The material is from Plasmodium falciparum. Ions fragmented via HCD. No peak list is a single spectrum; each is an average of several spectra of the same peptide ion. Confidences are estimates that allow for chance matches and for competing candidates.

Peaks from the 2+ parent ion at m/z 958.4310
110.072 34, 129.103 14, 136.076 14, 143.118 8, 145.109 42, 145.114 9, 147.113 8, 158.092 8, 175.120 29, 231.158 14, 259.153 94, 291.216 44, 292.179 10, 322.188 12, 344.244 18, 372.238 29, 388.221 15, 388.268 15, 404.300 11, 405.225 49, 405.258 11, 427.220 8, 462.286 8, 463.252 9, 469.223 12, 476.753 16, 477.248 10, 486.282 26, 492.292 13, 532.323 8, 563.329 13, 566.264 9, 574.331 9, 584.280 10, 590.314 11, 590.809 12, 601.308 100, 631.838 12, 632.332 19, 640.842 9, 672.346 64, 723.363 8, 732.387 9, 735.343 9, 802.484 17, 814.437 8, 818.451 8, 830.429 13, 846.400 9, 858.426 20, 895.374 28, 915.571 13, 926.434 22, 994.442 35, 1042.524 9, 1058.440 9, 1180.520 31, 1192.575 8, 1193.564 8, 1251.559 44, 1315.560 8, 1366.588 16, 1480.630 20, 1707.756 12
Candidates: {"(itraq4)-NINDAWVC(cam)TNDM(ox)FR": "99%"}
PTMs: an iTRAQ 4-plex tag on the N-terminus, carbamidomethylation on C8 and oxidation on M12
Molecular formula: C78[13C]3H122N23[15N]O26S2
Share of listed intensity explained: 62%
Cleavages seen: 9 of 13
Labelled peaks:
110.072 34 "unknown", 129.103 14 "unknown", 136.076 14 "unknown", 143.118 8 "unknown", 145.109 42 "intact tag", 145.114 9 "unknown", 147.113 8 "unknown", 158.092 8 "y1-NH3", 175.120 29 "y1", 231.158 14 "a1", 259.153 94 "b1", 291.216 44 "unknown", 292.179 10 "unknown", 322.188 12 "y2", 344.244 18 "a2", 372.238 29 "b2", 388.221 15 "unknown", 388.268 15 "unknown", 404.300 11 "unknown", 405.225 49 "y3-CH4SO", 405.258 11 "unknown", 427.220 8 "unknown", 462.286 8 "unknown", 463.252 9 "unknown", 469.223 12 "y3", 476.753 16 "unknown", 477.248 10 "unknown", 486.282 26 "b3", 492.292 13 "unknown", 532.323 8 "unknown", 563.329 13 "unknown", 566.264 9 "unknown", 574.331 9 "unknown", 584.280 10 "b4-NH3", 590.314 11 "unknown", 590.809 12 "unknown", 601.308 100 "b4", 631.838 12 "unknown", 632.332 19 "unknown", 640.842 9 "unknown", 672.346 64 "b5", 723.363 8 "unknown", 732.387 9 "unknown", 735.343 9 "y6-CH4SO", 802.484 17 "unknown", 814.437 8 "unknown", 818.451 8 "unknown", 830.429 13 "a6", 846.400 9 "unknown", 858.426 20 "b6", 895.374 28 "y7-CH4SO", 915.571 13 "unknown", 926.434 22 "prec-CH4SO²⁺", 994.442 35 "y8-CH4SO", 1042.524 9 "unknown", 1058.440 9 "y8", 1180.520 31 "y9-CH4SO", 1192.575 8 "unknown", 1193.564 8 "unknown", 1251.559 44 "y10-CH4SO", 1315.560 8 "y10", 1366.588 16 "y11-CH4SO", 1480.630 20 "y12-CH4SO", 1707.756 12 "unknown"